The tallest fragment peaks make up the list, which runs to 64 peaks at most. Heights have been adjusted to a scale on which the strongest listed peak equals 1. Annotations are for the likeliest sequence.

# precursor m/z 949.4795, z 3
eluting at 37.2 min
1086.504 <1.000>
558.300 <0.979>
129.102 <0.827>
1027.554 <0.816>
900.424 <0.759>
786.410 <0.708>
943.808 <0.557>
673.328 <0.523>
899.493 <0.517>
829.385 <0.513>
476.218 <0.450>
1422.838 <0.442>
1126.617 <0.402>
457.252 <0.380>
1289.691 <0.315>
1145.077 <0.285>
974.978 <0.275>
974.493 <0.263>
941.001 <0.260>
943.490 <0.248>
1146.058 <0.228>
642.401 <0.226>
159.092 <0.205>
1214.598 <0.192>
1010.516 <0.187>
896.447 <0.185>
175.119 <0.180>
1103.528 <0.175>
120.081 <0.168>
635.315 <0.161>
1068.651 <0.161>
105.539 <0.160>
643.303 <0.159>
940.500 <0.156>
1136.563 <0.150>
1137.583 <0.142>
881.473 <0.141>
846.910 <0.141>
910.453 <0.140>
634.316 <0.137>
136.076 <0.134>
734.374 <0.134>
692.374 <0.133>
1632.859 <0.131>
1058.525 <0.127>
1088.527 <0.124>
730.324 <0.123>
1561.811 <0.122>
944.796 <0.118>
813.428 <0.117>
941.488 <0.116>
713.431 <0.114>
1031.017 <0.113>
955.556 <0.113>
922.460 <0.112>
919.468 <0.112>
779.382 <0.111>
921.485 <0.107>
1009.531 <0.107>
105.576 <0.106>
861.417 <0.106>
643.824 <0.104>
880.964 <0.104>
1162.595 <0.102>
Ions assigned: 175.12 = y1 +R | 457.25 = y4 +PAN | 558.30 = y5 +T | 673.33 = y6 +D | 786.41 = y7 +L | 899.49 = y8 +L | 1027.55 = y9 +Q | 1126.62 = y10 +V | 1289.69 = y11 +Y | 1561.81 = y14 +GSQ | 1632.86 = y15 +A | 880.96 = y16++ +K | 1009.53 = y18++ +AW | 730.32 = b6 | 829.39 = b7 +V | 900.42 = b8 +A | 1086.50 = b9 +W | 1214.60 = b10 +K | 779.38 = b14++ | 910.45 = b16++ +YV | 1031.02 = b18++ +QL | 1145.08 = b20++ +LD | 881.47 = y8-H2O | 1010.52 = y9-NH3 | 634.32 = b11-H2O++ | 1136.56 = b20-NH3++ | 943.49 = precursor-H2O+++ | 943.81 = precursor-NH3+++ | 136.08 = imm Y | 159.09 = imm W
Best hit: [Gln->pyro-Glu]-QPSDRYVAWKAGSQYVQLLDTPANR (0.99)
Mass error: +0.7 ppm
Share of listed intensity explained: 62%
Cleavages seen: 15 of 24
Protein match: Tetratricopeptide TPR_2 repeat protein (Amuc_0544, B2UP12)
Position in protein: 1005-1029
Neutral mass: 2845.417 Da

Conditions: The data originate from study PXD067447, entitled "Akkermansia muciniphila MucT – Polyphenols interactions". Sample origin: Akkermansia muciniphila ATCC BAA-835. Sample conditions: strain: MucT (ATCC BAA-835); material: cells; medium: basal medium; treatment: vehicle control; time: 21 h. Digested with trypsin. MS2 spectra: HCD, acquired on Orbitrap Exploris 480.